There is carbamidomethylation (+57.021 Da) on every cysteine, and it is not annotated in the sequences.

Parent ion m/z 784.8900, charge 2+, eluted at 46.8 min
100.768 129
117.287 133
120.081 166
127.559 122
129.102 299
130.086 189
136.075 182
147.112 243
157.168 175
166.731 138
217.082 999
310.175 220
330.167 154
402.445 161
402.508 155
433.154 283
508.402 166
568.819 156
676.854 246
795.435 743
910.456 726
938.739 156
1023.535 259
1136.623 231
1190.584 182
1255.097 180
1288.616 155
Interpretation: SETDLLDIRSEYK - probable, 90%
Cleavages seen: 7 of 12 | From protein: Annexin A11 (ANXA11, P50995) | Residues: 462-474 | Precursor neutral mass: 1567.765 Da | Order taken from the database: S1-E2, T3-D4, I8-E11
Interpreted peaks: 217.082 (b2) | 795.435 (y6) | 910.456 (y7) | 129.102 (y1-H2O) | 433.154 (b4) | 1023.535 (y8) | 676.854 (y11^2+) | 147.112 (y1) | 1136.623 (y9) | 310.175 (y2) | 130.086 (y1-NH3) | 136.075 (imm(Y)) | 568.819 (y9^2+) | 330.167 (internal-TDL)

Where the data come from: The analysed material came from Homo sapiens. Sample details: run type: fraction series; material: kidney cortex biopsy, pooled; fraction: gel slice 13. Digested with trypsin. Spectra were acquired on Q Exactive HF.